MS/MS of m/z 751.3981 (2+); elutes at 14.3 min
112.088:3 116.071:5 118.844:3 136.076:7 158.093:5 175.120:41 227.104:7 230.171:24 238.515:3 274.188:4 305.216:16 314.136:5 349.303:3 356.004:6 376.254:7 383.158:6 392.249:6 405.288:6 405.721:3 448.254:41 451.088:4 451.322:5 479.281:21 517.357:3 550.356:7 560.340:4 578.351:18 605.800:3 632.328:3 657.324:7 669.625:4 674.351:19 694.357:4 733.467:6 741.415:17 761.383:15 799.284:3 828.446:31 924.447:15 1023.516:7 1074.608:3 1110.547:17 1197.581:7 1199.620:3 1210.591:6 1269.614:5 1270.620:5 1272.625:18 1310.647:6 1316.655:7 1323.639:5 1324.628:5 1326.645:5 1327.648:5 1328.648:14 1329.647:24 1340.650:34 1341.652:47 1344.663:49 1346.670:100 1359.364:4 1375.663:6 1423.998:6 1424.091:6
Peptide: (tmtpro)-SSVYSPESSVR (secure, 99%)
Formula: C58[13C]7H105N15[15N]2O23
Theoretical neutral mass: 1500.7745 Da
Explained intensity: 40%
Backbone bonds with an ion: 8 of 10
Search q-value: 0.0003
Protein match: Inositol hexakisphosphate and diphosphoinositol-pentakisphosphate kinase 1 (Ppip5k1, A2ARP1)
Species: Mus musculus
Order not shown by the fragments: P6-E7
Peak identities:
imm R-NH3	112.088
imm Y	136.076
y(1)-NH3	158.093
y(1)	175.120
y(2)	274.188
intact tag	305.216
internal-SPE	314.136
b(1)	392.249
y(4)	448.254
b(2)	479.281
a(3)	550.356
b(3)-H2O	560.340
b(3)	578.351
y(6)-NH3	657.324
y(6)	674.351
b(4)	741.415
y(7)	761.383
b(5)	828.446
y(8)	924.447
y(9)	1023.516
y(10)	1110.547
b(9)-H2O	1210.591

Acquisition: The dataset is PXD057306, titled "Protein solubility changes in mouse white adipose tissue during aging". The sample comes from Mus musculus. Sample conditions: run type: fraction series; material: white adipose tissue; fraction: basic pH reverse phase fraction 19. Enzyme used for proteolysis: trypsin. For these measurements the instrument was Q Exactive HF and fragmentation was done by HCD.